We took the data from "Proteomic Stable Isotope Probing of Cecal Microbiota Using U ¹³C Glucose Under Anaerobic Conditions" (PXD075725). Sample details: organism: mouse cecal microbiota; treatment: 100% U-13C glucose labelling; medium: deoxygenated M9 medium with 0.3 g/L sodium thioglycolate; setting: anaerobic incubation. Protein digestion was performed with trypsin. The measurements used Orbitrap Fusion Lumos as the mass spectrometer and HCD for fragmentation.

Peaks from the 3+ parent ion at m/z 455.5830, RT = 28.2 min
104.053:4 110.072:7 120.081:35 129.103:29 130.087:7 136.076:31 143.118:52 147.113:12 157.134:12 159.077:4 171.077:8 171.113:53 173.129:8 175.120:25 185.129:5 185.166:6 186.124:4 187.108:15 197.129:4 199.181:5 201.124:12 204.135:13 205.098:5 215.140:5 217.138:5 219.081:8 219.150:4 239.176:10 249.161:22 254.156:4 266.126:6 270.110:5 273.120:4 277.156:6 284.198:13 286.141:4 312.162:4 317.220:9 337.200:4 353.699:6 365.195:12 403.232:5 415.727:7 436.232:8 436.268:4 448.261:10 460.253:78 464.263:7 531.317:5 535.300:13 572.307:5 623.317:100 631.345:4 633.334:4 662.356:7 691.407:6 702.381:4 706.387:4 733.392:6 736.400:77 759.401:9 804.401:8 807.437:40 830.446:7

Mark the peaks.
y_1 = 147.113 | y_2 = 204.135 | y_3 = 317.220 | y_4 = 448.261 | y_7 = 733.392 | y_8 = 830.446 | y_8^2+ = 415.727 | y_13^2+ = 633.334 | b_4 = 365.195 | b_5 = 464.263 | b_6 = 535.300 | b_9 = 804.401 | y_1-17 = 130.087 | y_2-18 = 186.124 | y_2-17 = 187.108 | b_12-18^2+ = 572.307 | a_2 = 129.103 | a_4 = 337.200 | a_5 = 436.268 | immonium M = 104.053 | immonium H = 110.072

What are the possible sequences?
{"VGAHVAPGDIMIGK": "99%"}

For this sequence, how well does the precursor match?
The deviation from the calculated m/z of 455.5833 is -0.8 ppm.

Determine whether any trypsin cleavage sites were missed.
Count: 0.

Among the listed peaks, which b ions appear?
b4, b5, b6 and b9.